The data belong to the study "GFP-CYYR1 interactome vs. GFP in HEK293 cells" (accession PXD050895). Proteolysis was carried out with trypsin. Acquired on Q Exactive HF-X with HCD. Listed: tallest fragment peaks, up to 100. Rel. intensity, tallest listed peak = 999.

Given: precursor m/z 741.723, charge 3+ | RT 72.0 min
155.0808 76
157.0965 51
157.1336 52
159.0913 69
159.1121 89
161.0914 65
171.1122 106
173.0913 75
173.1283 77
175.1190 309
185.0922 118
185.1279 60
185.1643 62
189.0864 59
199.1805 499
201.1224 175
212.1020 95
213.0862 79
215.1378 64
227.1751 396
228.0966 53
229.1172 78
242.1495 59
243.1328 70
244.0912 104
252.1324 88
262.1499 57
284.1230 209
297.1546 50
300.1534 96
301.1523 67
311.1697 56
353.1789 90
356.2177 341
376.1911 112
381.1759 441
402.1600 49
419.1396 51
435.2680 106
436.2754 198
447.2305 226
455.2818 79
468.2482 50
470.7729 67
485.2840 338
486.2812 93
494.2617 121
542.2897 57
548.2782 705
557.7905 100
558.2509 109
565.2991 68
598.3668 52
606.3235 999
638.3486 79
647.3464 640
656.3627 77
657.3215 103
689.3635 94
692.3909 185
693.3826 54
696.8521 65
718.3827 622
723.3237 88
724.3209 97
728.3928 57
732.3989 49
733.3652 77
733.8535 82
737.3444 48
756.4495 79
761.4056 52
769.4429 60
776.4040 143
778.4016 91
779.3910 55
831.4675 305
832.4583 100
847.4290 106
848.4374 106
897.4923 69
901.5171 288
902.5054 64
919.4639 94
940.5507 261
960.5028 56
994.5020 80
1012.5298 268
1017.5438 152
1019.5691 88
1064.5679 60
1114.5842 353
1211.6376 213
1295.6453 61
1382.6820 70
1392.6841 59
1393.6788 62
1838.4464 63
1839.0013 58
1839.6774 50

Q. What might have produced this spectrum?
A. ILEVGGSLQDPPGELAVTANSR
Chance of being right: 0.99

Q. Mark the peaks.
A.
155.0808 → internal-PG
157.0965 → internal-VG
157.1336 → internal-LA-28
171.1122 → internal-AV
173.0913 → internal-TA
173.1283 → internal-SL-28
175.1190 → y1
185.0922 → internal-DP-28
185.1279 → internal-LA
199.1805 → a2
201.1224 → internal-SL
213.0862 → internal-DP
215.1378 → internal-LE-28
227.1751 → b2
229.1172 → internal-EV
242.1495 → internal-LQ
243.1328 → internal-LE
244.0912 → internal-QD
252.1324 → internal-PPG
262.1499 → y2
284.1230 → internal-PGE
300.1534 → internal-GEL
301.1523 → internal-VGGS
356.2177 → b3
376.1911 → y3
381.1759 → internal-PPGE
447.2305 → y4
455.2818 → b4
468.2482 → internal-PGELA
494.2617 → internal-PPGEL
548.2782 → y5
557.7905 → y11^2
565.2991 → internal-PPGELA
606.3235 → y12^2
638.3486 → b7-18
647.3464 → y6
656.3627 → b7
718.3827 → y7
769.4429 → b8
831.4675 → y8
847.4290 → y17-18^2
897.4923 → b9
960.5028 → y9
1012.5298 → b10
1017.5438 → y10
1114.5842 → y11
1211.6376 → y12
1392.6841 → b14
1393.6788 → b14 M+1

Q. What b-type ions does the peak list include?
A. b2, b3, b4, b7, b8, b9, b10 and b14.

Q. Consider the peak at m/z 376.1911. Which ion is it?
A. m/z 376.1911 is assigned as y3, that is, the last 3 residues (NSR), charge 1+.

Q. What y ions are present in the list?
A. y1, y2, y3, y4, y5, y6, y7, y8, y9, y10, y11 and y12.

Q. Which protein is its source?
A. Protein unc-45 homolog A (UNC45A, Q9H3U1), residues 347 to 368.